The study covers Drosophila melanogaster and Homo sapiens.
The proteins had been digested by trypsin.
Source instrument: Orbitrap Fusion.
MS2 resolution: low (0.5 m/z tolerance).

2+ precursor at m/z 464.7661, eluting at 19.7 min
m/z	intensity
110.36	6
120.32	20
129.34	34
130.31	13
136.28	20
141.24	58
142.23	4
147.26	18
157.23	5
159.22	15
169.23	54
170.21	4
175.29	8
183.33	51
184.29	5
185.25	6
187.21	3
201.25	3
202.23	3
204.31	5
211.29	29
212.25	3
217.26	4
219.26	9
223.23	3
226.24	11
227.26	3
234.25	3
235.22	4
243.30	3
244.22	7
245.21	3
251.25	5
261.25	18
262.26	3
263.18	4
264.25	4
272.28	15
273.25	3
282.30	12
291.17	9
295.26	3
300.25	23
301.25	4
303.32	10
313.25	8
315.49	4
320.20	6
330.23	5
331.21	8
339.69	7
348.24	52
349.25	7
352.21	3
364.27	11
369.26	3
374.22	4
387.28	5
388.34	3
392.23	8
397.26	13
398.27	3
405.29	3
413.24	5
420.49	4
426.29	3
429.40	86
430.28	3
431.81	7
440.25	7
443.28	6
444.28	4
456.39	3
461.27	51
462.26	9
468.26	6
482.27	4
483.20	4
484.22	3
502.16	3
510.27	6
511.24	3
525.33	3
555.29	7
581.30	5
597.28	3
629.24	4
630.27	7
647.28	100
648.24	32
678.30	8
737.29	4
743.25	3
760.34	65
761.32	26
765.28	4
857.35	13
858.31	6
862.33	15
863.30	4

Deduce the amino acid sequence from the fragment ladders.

The uncharged mass of the precursor at m/z 464.7661 (2+) is 927.518 Da.

y ladder from the C-terminus, baseline water + proton = 19.018:
y1 147.26: +128.24 = K/Q
y2 261.25: +113.99 = N
y3 348.24: +86.99 = S
y4 461.27: +113.03 = L/I
y5 647.28: +186.01 = W
y6 760.34: +113.06 = L/I
y7 857.35: +97.01 = P
The gap from the last y ion to the whole peptide (MH+) is 71.17, which corresponds to A

From a start of one proton (1.007), the b ions read from the N-terminal end:
b2 169.23: +168.22 = perhaps A + P (order unknown)
b3 282.30: +113.07 = L/I
b4 468.26: +185.96 = W
b5 581.30: +113.04 = L/I
MH+ less water exceeds the last b ion by 329.21, corresponding to an open gap

The assignment is APLWLSNK, and calculation gives its mass as 927.518 Da. The steps do not tell L from I or K from Q, so the letters chosen there are not shown by the ladders.

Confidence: 0.99
Peak annotations:
| m/z | ion |
|---|---|
| 141.24 | a2 |
| 147.26 | y1 |
| 159.22 | imm. W |
| 169.23 | b2 |
| 244.22 | y2-17 |
| 261.25 | y2 |
| 264.25 | b3-18 |
| 282.30 | b3 |
| 330.23 | y3-18 |
| 331.21 | y3-17 |
| 348.24 | y3 |
| 429.40 | y7(2+) |
| 443.28 | y4-18 |
| 461.27 | y4 |
| 462.26 | y4 isotope |
| 468.26 | b4 |
| 581.30 | b5 |
| 647.28 | y5 |
| 648.24 | y5 isotope |
| 760.34 | y6 |
| 761.32 | y6 isotope |
| 857.35 | y7 |
| 858.31 | y7 isotope |